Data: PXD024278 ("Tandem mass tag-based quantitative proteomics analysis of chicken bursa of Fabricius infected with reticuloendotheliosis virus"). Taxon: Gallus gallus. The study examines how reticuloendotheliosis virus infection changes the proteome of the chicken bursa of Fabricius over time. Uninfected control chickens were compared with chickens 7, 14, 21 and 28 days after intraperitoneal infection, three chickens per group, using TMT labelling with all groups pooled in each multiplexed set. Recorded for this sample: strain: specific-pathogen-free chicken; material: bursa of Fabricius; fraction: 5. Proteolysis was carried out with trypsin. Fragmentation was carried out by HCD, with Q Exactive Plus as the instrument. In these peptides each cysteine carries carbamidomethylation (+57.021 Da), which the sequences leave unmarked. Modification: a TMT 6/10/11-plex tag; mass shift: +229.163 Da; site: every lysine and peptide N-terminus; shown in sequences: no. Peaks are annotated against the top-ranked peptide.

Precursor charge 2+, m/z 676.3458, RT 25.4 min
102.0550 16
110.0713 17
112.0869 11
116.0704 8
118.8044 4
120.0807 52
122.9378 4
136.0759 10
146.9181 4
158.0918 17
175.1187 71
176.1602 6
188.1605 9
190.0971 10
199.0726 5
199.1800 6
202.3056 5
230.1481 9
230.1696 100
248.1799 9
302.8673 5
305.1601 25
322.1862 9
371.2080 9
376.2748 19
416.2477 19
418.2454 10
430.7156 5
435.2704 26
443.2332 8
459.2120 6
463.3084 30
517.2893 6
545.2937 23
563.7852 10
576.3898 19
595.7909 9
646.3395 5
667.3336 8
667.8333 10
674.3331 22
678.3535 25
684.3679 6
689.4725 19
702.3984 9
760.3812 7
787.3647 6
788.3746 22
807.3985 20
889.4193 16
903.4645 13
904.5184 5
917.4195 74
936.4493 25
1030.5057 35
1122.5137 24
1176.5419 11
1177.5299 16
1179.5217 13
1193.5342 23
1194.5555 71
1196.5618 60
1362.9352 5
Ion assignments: [(102.0550, "immonium E"), (112.0869, "immonium R-17"), (120.0807, "immonium F"), (158.0918, "y_1-17"), (175.1187, "y_1"), (230.1696, "intact tag"), (305.1601, "y_2-17"), (322.1862, "y_2"), (416.2477, "b_1"), (418.2454, "y_3-17"), (435.2704, "y_3"), (517.2893, "a_2"), (545.2937, "b_2"), (646.3395, "a_3"), (667.3336, "p-18^2+"), (667.8333, "p-17^2+"), (674.3331, "b_3"), (678.3535, "y_5"), (760.3812, "a_4"), (788.3746, "b_4"), (807.3985, "y_6"), (889.4193, "a_5"), (917.4195, "b_5"), (936.4493, "y_7"), (1030.5057, "b_6")]
Possible sequences:
1) WEENELFR (near certain, 99%)
Elemental formula: C59[13C]4H91N14[15N]O18
Calculated mass: 1350.6771 Da
Error: -0.0 ppm
Share of listed intensity explained: 56%
Backbone bonds with an ion: 7 of 7
Stretches of unproven order: none